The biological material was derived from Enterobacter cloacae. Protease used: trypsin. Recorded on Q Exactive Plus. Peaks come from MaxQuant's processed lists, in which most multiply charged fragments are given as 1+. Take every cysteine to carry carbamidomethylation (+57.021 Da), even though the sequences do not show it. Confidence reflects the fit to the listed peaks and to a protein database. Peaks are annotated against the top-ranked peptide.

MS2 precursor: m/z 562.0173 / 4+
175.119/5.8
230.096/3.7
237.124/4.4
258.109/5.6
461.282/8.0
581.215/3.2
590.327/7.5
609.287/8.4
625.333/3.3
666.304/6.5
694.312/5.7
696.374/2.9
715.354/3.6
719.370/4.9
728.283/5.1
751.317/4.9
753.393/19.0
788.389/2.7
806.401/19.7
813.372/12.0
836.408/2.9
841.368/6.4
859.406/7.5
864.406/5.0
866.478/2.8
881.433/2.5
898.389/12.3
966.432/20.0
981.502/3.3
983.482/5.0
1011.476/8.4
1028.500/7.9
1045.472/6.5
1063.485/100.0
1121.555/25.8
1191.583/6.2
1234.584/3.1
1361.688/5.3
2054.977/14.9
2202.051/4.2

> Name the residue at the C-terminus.
R, that is, arginine.

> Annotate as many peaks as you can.
  175.119 y(1) +R
  461.282 y(4) +GTK
  590.327 y(5) +E
  719.370 y(6) +E
  806.401 y(7) +S
  966.432 y(8) +C
  1063.485 y(9) +P
  1234.584 y(10) +K(carb)
  728.283 b(6)
  841.368 b(7) +I
  898.389 b(8) +G
  1011.476 b(9) +I
  788.389 y(7)-18
  1045.472 y(9)-18
  609.287 y(10)-17^2
  859.406 y(15)-17^2
  813.372 a(7)
  983.482 a(9)
  581.215 int(PEHCG)

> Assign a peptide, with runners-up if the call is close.
FPEHCGIGIK(carb)PCSEEGTKR
How sure: probable

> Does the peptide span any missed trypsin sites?
Count: 1. Location: after K18.